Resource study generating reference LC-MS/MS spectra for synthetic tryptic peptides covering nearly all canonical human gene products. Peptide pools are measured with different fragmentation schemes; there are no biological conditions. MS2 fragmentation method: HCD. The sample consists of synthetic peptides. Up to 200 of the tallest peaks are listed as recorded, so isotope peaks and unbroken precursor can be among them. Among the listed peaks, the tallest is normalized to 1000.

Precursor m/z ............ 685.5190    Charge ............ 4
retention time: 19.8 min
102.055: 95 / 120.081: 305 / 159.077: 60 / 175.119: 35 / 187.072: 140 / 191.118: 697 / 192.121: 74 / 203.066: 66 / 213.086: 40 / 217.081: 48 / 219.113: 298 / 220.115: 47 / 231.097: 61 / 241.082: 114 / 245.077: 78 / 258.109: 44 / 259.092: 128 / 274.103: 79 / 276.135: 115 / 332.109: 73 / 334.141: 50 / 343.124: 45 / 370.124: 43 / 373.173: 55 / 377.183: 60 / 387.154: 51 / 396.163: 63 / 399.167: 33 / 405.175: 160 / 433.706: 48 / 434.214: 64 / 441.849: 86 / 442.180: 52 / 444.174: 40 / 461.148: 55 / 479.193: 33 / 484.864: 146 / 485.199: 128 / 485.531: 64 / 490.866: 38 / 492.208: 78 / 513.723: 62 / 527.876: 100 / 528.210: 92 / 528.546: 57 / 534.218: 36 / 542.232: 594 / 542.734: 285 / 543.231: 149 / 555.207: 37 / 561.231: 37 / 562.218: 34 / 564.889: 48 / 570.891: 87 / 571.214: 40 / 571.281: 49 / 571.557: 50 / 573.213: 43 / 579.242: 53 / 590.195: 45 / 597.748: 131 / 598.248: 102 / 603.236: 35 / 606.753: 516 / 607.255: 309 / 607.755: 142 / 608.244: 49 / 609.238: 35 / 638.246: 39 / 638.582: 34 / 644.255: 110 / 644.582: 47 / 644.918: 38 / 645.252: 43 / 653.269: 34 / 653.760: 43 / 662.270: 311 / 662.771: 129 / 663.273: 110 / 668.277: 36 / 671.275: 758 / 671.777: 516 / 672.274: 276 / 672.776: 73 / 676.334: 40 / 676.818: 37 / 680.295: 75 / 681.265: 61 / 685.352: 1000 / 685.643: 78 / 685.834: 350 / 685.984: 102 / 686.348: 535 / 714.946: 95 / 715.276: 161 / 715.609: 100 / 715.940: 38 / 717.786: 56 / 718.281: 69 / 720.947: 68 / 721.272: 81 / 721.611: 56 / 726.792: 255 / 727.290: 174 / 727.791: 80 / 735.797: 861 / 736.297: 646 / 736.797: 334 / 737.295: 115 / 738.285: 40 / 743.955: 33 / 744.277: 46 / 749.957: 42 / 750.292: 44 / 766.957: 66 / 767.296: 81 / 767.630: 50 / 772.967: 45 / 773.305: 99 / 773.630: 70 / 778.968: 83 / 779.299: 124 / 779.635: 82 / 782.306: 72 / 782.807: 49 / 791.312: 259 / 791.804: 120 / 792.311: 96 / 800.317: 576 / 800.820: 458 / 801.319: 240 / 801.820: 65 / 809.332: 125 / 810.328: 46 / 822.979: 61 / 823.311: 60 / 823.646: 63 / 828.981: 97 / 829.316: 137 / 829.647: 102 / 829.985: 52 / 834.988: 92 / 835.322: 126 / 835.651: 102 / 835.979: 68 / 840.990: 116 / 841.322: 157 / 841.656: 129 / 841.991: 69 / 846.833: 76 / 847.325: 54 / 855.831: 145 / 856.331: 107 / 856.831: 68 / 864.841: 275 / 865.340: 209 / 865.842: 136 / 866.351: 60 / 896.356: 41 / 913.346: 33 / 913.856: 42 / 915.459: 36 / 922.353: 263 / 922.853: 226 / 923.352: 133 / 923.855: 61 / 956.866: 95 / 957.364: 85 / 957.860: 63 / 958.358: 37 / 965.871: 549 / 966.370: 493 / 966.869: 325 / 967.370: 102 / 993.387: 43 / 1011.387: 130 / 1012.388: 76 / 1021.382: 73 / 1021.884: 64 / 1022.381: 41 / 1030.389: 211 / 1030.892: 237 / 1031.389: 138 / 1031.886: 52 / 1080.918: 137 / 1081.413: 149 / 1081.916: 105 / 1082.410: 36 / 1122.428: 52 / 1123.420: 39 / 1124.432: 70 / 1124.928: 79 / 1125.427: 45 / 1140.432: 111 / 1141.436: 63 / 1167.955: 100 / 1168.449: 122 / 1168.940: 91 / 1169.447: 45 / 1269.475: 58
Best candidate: AFGESSTESDEEEEEGC[Carbamidomethyl]GHTHC[Carbamidomethyl]VR (confidence 99%)
Modified residues: carbamidomethylation on C17 and carbamidomethylation on C22
Elemental formula: C107H159N33O48S2
Calculated monoisotopic mass: 2738.0457 Da
Precursor mass error: +0.4 ppm
Matched intensity: 73%
Residues whose order the peaks leave open: A1-F2, G18-T20, C22-V23
Peak labels:
imm E	102.055
imm F	120.081
internal-GE-28	159.077
y1	175.119
internal-GE	187.072
a2	191.118
a2+i	192.121
internal-SD	203.066
internal-TE-18	213.086
internal-ES	217.081
b2	219.113
b2+i	220.115
internal-TE	231.097
internal-EE-18	241.082
internal-DE	245.077
internal-EE	259.092
internal-GES	274.103
b3	276.135
internal-ESD	332.109
internal-FGE	334.141
a4	377.183
b4	405.175
y7^2	433.706
y3	434.214
internal-ESDE	461.148
y12^3	490.866
b5	492.208
y8^2	513.723
y9^2	542.232
y9^2+i	542.734
y9^2+2i	543.231
b6-18	561.231
y4	571.281
b6	579.242
y10-18^2	597.748
y10-18^2+i	598.248
y10^2	606.753
y10^2+i	607.255
y10^2+2i	607.755
y16^3	644.255
b7-18	662.270
b7-18+i	663.273
y11^2	671.275
y11^2+i	671.777
y11^2+2i	672.274
y11^2+3i	672.776
b7	680.295
precursor-17^4	681.265
y18^3	720.947
y12-18^2	726.792
y12-18^2+i	727.290
y12-18^2+2i	727.791
y12^2	735.797
y12^2+i	736.297
y12^2+2i	736.797
y12^2+3i	737.295
y19^3	749.957
y19^3+i	750.292
y20^3	778.968
y20^3+i	779.299
y20^3+2i	779.635
b8-18	791.312
b8-18+i	792.311
y13^2	800.317
y13^2+i	800.820
y13^2+2i	801.319
y13^2+3i	801.820
b8	809.332
y22^3	840.990
y22^3+i	841.322
y22^3+2i	841.656
y22^3+3i	841.991
y14-18^2	855.831
y14-18^2+i	856.331
y14-18^2+2i	856.831
y14^2	864.841
y14^2+i	865.340
y14^2+2i	865.842
y14^2+3i	866.351
b9	896.356
y15-18^2	913.346
y15^2	922.353
y15^2+i	922.853
y15^2+2i	923.352
y15^2+3i	923.855
y16-18^2	956.866
y16-18^2+i	957.364
y16-18^2+2i	957.860
y16-18^2+3i	958.358
y16^2	965.871
y16^2+i	966.370
y16^2+2i	966.869
y16^2+3i	967.370
b10-18	993.387
b10	1011.387
b10+i	1012.388
y17-18^2	1021.382
y17-18^2+i	1021.884
y17-18^2+2i	1022.381
y17^2	1030.389
y17^2+i	1030.892
y17^2+2i	1031.389
y17^2+3i	1031.886
y18^2	1080.918
y18^2+i	1081.413
y18^2+2i	1081.916
y18^2+3i	1082.410
b11-18	1122.428
y19^2	1124.432
y19^2+i	1124.928
y19^2+2i	1125.427
b11	1140.432
b11+i	1141.436
y20^2	1167.955
y20^2+i	1168.449
b12	1269.475